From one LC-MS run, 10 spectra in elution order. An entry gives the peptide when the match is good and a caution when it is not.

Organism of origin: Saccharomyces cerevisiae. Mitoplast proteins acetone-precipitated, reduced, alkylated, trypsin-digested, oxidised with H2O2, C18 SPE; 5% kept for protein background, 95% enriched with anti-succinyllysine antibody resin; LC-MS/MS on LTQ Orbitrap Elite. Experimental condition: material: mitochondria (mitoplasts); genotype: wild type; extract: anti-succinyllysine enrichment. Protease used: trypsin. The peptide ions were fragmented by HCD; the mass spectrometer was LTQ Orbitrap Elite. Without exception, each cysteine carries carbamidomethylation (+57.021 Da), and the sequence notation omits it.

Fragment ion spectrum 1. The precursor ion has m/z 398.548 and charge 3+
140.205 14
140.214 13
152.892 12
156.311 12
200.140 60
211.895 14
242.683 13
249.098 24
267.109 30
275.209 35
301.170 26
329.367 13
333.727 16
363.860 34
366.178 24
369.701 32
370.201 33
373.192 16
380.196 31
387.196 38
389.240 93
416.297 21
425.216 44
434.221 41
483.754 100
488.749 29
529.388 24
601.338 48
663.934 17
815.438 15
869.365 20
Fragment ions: y2 (275.209) | y5 (601.338) | y5²⁺ (301.170) | y6²⁺ (369.701) | y7²⁺ (434.221) | y8²⁺ (483.754) | y7-H2O²⁺ (425.216) | a2 (200.140) | int EH-H2O (249.098) | int EH (267.109) | int VEH (366.178)
Likeliest peptide: NLVEHPNDKK
Confidence in the match: 99%
Modifications: none

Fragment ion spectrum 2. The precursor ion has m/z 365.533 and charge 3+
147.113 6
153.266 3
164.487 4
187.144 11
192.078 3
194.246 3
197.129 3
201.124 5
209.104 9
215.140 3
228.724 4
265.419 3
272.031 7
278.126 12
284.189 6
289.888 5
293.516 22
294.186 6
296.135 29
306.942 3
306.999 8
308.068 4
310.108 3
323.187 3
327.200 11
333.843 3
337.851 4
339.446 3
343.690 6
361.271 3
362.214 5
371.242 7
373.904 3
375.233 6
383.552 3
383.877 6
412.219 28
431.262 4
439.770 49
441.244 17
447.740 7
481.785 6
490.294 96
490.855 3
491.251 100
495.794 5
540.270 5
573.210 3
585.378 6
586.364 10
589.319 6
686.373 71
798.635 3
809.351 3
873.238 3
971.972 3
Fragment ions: y1 (147.113) | y4 (589.319) | y5 (686.373) | y5²⁺ (343.690) | y6²⁺ (412.219) | y7²⁺ (447.740) | y8²⁺ (491.251) | b2 (201.124) | int SAH-H2O (278.126) | int SAH (296.135) | int PDVK[+100.0160] (540.270)
Likeliest peptide: LSAHPDVK[+100.0160]K
Confidence in the match: 90%
Next best: LSAHPDVKK[+100.0160], 5%
Modifications: succinylation on K8

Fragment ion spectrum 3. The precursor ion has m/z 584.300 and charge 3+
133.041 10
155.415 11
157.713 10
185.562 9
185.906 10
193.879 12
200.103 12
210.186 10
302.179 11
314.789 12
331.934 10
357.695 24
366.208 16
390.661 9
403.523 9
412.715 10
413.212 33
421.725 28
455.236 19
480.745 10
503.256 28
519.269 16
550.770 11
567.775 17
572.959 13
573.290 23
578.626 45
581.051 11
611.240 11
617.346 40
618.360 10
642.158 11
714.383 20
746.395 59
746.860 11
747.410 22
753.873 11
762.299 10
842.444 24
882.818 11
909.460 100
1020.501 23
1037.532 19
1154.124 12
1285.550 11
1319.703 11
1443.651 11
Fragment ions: y4 (617.346) | y5 (746.395) | y6 (909.460) | y6²⁺ (455.236) | y7 (1037.532) | y7²⁺ (519.269) | b6 (714.383) | b6²⁺ (357.695) | b7 (842.444) | b7²⁺ (421.725) | b8²⁺ (503.256) | b9²⁺ (567.775) | y7-NH3 (1020.501) | b7-H2O²⁺ (412.715) | b7-NH3²⁺ (413.212) | p-NH3³⁺ (578.626) | int QA (200.103)
Likeliest peptide: KKEEQAQYEEKLK[+100.0160]
Confidence in the match: 90%
Modifications: succinylation on K13

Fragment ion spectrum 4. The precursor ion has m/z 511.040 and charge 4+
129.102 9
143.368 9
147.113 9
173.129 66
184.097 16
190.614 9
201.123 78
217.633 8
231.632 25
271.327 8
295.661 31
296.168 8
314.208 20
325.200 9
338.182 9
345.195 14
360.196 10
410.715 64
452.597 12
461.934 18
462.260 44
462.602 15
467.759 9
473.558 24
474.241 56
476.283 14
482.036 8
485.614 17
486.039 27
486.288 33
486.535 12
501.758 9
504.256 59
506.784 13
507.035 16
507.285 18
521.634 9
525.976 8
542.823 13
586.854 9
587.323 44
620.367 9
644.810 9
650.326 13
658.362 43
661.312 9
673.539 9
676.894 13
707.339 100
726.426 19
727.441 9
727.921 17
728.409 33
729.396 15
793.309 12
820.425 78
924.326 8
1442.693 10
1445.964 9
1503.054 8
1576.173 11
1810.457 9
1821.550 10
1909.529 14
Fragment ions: y3 (360.196) | y4 (474.241) | y5 (587.323) | y6 (658.362) | y7³⁺ (296.168) | y12²⁺ (676.894) | y13²⁺ (726.426) | b3 (325.200) | b4 (462.260) | b4²⁺ (231.632) | b5²⁺ (295.661) | b6²⁺ (345.195) | b9²⁺ (486.288) | b10²⁺ (542.823) | b12³⁺ (461.934) | b13²⁺ (727.921) | b13³⁺ (485.614) | b7-H2O (728.409) | p-NH3⁴⁺ (506.784) | p-NH3⁴⁺+i (507.035) | p-NH3⁴⁺+2i (507.285)
Likeliest peptide: RAPHQVGKPIAK[+100.0160]AINQGR
Confidence in the match: 99%
Modifications: succinylation on K12

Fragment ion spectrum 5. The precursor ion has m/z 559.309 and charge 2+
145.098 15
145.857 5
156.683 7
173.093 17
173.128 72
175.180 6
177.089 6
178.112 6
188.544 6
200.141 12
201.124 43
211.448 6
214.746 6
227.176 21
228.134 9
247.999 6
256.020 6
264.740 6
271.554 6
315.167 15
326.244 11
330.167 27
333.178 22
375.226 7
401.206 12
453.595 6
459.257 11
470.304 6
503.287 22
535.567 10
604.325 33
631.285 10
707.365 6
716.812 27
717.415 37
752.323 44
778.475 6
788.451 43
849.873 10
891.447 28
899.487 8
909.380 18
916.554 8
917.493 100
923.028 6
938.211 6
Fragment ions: y2 (375.226) | y4 (503.287) | y5 (604.325) | y6 (717.415) | y7 (788.451) | y8 (917.493) | y8²⁺ (459.257) | b2 (201.124) | b3 (330.167) | b4 (401.206) | y8-H2O (899.487) | a2 (173.128) | int AK (200.141)
Likeliest peptide: TVEALTGAKK[+100.0160]
Confidence in the match: 55%
Next best: TVEALTGAK[+100.0160]K, 45%

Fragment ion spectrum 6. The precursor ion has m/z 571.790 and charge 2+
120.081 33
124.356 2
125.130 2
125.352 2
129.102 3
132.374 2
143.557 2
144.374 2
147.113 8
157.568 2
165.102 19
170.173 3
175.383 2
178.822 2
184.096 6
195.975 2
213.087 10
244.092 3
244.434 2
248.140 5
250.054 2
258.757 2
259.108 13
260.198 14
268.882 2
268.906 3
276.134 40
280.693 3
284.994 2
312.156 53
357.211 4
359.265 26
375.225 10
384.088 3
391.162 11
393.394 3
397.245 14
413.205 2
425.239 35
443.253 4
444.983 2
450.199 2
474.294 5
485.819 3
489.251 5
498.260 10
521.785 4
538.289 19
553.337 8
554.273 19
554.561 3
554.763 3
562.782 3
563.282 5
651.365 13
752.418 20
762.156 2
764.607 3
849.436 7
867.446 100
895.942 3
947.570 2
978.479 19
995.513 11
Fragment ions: y1 (147.113) | y2 (375.225) | y3 (538.289) | y4 (651.365) | y5 (752.418) | y6 (867.446) | y7 (995.513) | y7²⁺ (498.260) | b2 (276.134) | b3 (391.162) | y1-H2O (129.102) | y2-H2O (357.211) | y6-H2O (849.436) | y7-NH3 (978.479) | y7-H2O²⁺ (489.251) | b2-NH3 (259.108) | a2 (248.140) | p-H2O²⁺ (562.782) | p-NH3²⁺ (563.282) | int QD (244.092) | immonium F (120.081)
Likeliest peptide: FQDTLYK[+100.0160]K
Confidence in the match: 99%
Modifications: succinylation on K7

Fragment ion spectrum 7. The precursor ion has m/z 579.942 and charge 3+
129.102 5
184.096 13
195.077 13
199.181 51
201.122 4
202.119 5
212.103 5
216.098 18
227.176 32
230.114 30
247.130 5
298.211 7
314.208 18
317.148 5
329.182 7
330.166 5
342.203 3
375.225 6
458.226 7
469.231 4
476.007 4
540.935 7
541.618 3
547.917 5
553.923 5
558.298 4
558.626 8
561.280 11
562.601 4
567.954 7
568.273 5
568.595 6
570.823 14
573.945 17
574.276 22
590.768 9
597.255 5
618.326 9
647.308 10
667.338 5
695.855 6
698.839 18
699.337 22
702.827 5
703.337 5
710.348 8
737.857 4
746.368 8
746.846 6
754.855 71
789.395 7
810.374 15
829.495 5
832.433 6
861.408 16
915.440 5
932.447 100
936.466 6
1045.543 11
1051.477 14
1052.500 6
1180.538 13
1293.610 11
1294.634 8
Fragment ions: y4 (561.280) | y5 (789.395) | y6 (936.466) | y7 (1051.477) | y8 (1180.538) | y8²⁺ (590.768) | y9 (1293.610) | y9²⁺ (647.308) | y11²⁺ (754.855) | b2 (230.114) | b3 (317.148) | b5 (558.298) | y1-H2O (129.102) | y10-NH3²⁺ (702.827) | y12-NH3²⁺ (810.374) | b2-H2O (212.103) | a2 (202.119) | p-H2O³⁺ (573.945) | p-NH3³⁺ (574.276) | int SQI (329.182) | int SQIE (458.226)
Likeliest peptide: TQSQIEDFK[+100.0160]YNHK
Confidence in the match: 95%
Modifications: succinylation on K9

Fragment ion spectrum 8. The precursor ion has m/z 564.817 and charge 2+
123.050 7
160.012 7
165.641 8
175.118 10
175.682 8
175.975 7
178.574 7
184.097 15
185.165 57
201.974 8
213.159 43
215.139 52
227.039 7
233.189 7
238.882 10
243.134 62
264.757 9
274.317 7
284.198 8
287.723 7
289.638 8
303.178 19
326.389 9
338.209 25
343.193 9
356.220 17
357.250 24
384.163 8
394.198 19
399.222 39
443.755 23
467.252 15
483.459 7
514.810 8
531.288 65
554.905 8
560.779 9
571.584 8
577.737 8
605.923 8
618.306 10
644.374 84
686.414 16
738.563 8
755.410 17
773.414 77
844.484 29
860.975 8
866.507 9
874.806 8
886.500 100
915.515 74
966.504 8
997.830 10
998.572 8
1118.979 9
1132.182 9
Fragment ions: y1 (175.118) | y2 (303.178) | y3 (531.288) | y4 (644.374) | y5 (773.414) | y6 (886.500) | y6²⁺ (443.755) | b2 (243.134) | b3 (356.220) | y5-H2O (755.410) | b3-H2O (338.209) | b4-H2O (467.252) | a2 (215.139)
Likeliest peptide: ELLEIK[+100.0160]QR
Confidence in the match: 99%
Modifications: succinylation on K6
Another precursor seems to contribute: VLAGTTDIPLK, charge 2, m/z 564.34; its peaks: b2 (213.159) | b3 (284.198) | y3 (357.250) | y8 (844.484) | y9 (915.515)

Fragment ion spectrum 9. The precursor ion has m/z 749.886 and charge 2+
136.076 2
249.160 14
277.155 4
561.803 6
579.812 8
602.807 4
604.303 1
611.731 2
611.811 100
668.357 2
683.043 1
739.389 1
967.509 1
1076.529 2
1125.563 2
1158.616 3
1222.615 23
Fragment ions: y7 (739.389) | y10 (1125.563) | y11 (1222.615) | y11²⁺ (611.811) | y12²⁺ (668.357) | b2 (277.155) | y11-CH4SO (1158.616) | y11-CH4SO²⁺ (579.812) | y11-H2O²⁺ (602.807) | a2 (249.160) | immonium Y (136.076)
Likeliest peptide: YIPGTK[+100.0160]M[+15.9949]AFGGLK
Confidence in the match: 80%
Next best: YIPGTKM[+15.9949]AFGGLK[+100.0160], 5%

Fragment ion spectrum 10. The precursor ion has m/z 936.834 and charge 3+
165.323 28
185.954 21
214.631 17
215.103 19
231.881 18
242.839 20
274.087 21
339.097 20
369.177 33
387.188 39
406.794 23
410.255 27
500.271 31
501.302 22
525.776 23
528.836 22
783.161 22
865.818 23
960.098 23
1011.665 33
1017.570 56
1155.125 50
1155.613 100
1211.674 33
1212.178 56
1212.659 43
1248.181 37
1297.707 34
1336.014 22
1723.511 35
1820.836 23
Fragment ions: y4 (501.302) | y19²⁺ (1155.125) | y20²⁺ (1211.674) | y22²⁺ (1297.707) | b2 (215.103) | b4 (387.188) | b5 (500.271) | b4-H2O (369.177) | y20²⁺+i (1212.178)
Likeliest peptide: DVTAIFEPLHAPNVIDK[+100.0160]YIAPEKK
Confidence in the match: 60%